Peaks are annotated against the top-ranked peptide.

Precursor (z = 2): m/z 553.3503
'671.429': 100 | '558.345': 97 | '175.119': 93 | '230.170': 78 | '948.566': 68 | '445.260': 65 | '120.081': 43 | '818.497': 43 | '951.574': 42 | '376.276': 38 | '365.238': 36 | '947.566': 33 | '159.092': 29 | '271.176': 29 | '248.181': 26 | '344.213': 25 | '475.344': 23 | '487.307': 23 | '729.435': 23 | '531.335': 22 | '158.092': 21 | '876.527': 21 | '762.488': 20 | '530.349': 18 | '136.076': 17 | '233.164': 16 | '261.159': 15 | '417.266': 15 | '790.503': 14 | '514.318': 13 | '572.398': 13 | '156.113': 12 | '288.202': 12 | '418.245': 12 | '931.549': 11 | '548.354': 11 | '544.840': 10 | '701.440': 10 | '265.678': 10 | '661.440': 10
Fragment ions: 120.081 imm. F; 158.092 y_1-NH3; 175.119 y_1; 230.170 intact tag; 233.164 internal LF-CO; 261.159 internal LF; 271.176 y_2-NH3; 288.202 y_2; 344.213 b_1; 417.266 a_2; 418.245 y_3-NH3; 445.260 b_2; 530.349 a_3; 544.840 p-NH3++; 548.354 y_4; 558.345 b_3; 661.440 y_5; 671.429 b_4; 762.488 y_6; 790.503 a_5; 818.497 b_5
Sequences that fit:
1) (+229.16)-NTILFLR (prob. 0.50)
2) (+229.16)-NTLIFIR (prob. 0.50)

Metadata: This one is from Homo sapiens. Proteogenomic study of lung adenocarcinoma in never-smokers lacking EGFR and ALK alterations, integrating genome, transcriptome and TMT-based proteome and phosphoproteome of tumors and adjacent normal tissue. Tumors were classified into proliferation, immune, angiogenesis and metabolism subgroups with distinct outcomes. Each run is one high-pH fraction of a TMT 10-plex set mixing several patients' samples. Sample details: material: lung tissue; clinical group: never-smoker lung adenocarcinoma without EGFR or ALK alteration; extract: tryptic peptides, high-pH reversed-phase fraction, global proteome; fraction: 22. The digesting enzyme was trypsin. Mass spectrometer: Q Exactive. Fragmentation method: HCD.